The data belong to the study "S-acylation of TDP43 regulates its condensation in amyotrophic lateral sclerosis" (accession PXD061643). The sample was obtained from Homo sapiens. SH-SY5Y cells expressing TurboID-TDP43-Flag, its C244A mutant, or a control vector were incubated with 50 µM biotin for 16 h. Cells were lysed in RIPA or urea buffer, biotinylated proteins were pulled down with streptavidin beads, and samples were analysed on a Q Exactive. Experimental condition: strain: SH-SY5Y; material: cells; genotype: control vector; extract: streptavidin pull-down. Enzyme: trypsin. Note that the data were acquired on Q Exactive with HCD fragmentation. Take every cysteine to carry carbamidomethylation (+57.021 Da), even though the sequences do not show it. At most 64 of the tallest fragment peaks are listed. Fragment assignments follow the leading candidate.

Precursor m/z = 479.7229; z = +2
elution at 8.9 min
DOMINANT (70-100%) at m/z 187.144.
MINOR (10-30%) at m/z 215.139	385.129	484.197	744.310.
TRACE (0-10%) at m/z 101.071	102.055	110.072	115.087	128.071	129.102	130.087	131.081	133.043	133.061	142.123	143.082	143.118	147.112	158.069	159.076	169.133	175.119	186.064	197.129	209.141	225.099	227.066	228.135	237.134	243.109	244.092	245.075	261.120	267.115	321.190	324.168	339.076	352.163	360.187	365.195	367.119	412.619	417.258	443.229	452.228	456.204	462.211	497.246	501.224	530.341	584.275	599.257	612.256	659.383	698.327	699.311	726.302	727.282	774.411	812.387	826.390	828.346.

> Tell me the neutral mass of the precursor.
957.431 Da [(m/z − 1.00728) × 2].

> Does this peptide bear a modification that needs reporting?
No, nothing to report.

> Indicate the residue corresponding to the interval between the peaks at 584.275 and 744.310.
The residue mass of cysteine (C) with carbamidomethylation is 160.031, which matches the gap of 160.035.

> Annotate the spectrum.
  133.061 y1 +N
  261.120 y2 +Q
  360.187 y3 +V
  497.246 y4 +H
  584.275 y5 +S
  744.310 y6 +C
  215.139 b2 +TI
  462.211 b4 +CS
  599.257 b5 +H
  698.327 b6 +V
  826.390 b7 +Q
  243.109 y2-18
  244.092 y2-17
  726.302 y6-18
  727.282 y6-17
  197.129 b2-18
  187.144 a2
  209.141 internal HV-28
  225.099 internal SH
  228.135 internal VQ
  237.134 internal HV
  324.168 internal SHV
  365.195 internal HVQ
  367.119 internal CSH-18
  385.129 internal CSH
  452.228 internal SHVQ
  484.197 internal CSHV
  101.071 imm. Q
  110.072 imm. H
  133.043 imm. C(cam)

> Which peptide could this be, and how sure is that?
TICSHVQN
Conf.: secure, 99%
Alternatives: none found

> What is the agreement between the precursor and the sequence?
Calculated m/z 479.7242 implies an error of -2.7 ppm.

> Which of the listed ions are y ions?
y1, y2, y3, y4, y5 and y6.

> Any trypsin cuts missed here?
It has none.

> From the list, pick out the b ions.
b2, b4, b5, b6 and b7.